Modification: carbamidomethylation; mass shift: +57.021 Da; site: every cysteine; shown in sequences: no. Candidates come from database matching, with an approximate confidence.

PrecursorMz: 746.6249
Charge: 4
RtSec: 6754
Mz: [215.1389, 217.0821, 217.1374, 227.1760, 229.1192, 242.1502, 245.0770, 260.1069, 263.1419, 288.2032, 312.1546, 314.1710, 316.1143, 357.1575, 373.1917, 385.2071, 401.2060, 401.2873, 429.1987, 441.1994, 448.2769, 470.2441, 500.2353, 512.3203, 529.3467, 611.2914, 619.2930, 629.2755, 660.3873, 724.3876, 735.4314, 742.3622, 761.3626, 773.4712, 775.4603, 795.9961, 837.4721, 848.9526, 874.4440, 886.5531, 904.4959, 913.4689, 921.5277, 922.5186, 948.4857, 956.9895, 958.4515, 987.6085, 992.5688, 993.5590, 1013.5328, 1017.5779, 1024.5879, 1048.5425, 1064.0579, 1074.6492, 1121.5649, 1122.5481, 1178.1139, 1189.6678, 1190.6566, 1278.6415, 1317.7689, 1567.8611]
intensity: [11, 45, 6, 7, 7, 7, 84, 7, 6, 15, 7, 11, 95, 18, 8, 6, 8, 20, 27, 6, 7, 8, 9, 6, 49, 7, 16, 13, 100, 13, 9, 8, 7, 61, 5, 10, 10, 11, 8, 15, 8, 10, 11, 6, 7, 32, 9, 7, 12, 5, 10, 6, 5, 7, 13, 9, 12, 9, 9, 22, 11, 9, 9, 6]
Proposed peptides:
- DEAIAELDTLSEESYKDSTLIMQLLR - very high, 99%
Calculated monoisotopic mass: 2982.4743 Da
Precursor mass error: -1.3 ppm
Cleavages seen: 21 of 25
Protein match: 14-3-3 protein zeta/delta (YWHAZ, P63104)
Residues: 197-222
Species: Homo sapiens
Measured neutral mass: 2982.470 Da
Residues whose order the peaks leave open: D1-E2, S14-Y15, D17-S18, L25-R26
Interpreted peaks: 215.1389 internal-TL, 217.0821 a2, 227.1760 internal-LI, 229.1192 internal-LD, 242.1502 internal-QL, 245.0770 b2, 260.1069 internal-MQ, 288.2032 y2, 314.1710 internal-EAI, 316.1143 b3, 373.1917 internal-IMQ, 385.2071 internal-EAIA, 401.2060 a4, 401.2873 y3, 429.1987 b4, 500.2353 b5, 512.3203 y4-NH3, 529.3467 y4, 629.2755 b6, 660.3873 y5, 742.3622 b7, 773.4712 y6, 848.9526 y14++, 886.5531 y7, 913.4689 y15++, 948.4857 y16-NH3++, 956.9895 y16++, 987.6085 y8, 1013.5328 y17++, 1064.0579 y18++, 1121.5649 y19++, 1178.1139 y20++, 1189.6678 y10, 1317.7689 y11, 1567.8611 y13

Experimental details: The material is from Homo sapiens. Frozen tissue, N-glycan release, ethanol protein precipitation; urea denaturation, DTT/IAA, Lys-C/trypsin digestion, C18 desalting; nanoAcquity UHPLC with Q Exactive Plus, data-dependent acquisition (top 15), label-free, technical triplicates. Experimental condition: material: lung tissue; clinical group: adjacent non-malignant lung tissue; method: nanoLC-MS/MS, Q Exactive Plus, data-dependent, label-free. Fragmentation technique: HCD.